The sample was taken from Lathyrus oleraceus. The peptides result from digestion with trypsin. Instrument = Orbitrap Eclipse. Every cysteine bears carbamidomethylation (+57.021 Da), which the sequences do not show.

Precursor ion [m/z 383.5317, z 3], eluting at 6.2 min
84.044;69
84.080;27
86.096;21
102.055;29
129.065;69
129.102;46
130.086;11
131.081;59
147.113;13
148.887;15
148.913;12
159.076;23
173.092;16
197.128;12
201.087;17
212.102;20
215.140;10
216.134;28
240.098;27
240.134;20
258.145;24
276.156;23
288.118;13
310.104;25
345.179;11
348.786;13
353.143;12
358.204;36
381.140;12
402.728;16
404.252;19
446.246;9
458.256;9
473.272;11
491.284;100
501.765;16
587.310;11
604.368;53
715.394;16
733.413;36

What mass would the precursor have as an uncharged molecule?
Using (m/z − 1.00728) × 3, the mass is 1147.573 Da.

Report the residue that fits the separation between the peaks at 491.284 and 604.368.
The spacing of 113.084 matches leucine or isoleucine (L/I), whose residue mass is 113.084.

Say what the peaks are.
ion	m/z
y1	147.113
y2	276.156
y3	404.252
y4	491.284
y5	604.368
y6	733.413
y7++	402.728
y8++	446.246
y1-H2O	129.102
y1-NH3	130.086
y2-H2O	258.145
y4-H2O	473.272
y6-H2O	715.394
y6-H2O++	358.204
y9-NH3++	501.765
b2-H2O	240.098
a1	102.055
int(SA-CO)	131.081
int(SA)	159.076
int(AE-CO)	173.092
int(AE)	201.087
int(SK)	216.134
int(SAE)	288.118
int(SKE)	345.179
immonium E-H2O	84.044
immonium K-NH3	84.080
immonium L/I	86.096

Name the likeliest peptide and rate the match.
1. EQSAEISKEK, 99%

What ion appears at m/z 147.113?
m/z 147.113: y1, the last residue (K), charge 1+.

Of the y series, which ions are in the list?
y1, y2, y3, y4, y5, y6, y7 and y8.

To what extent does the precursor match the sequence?
Calc. m/z 383.5313, error +1.0 ppm.

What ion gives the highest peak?
For m/z 491.284, the assignment is y4: the last 4 residues (SKEK), charge 1+.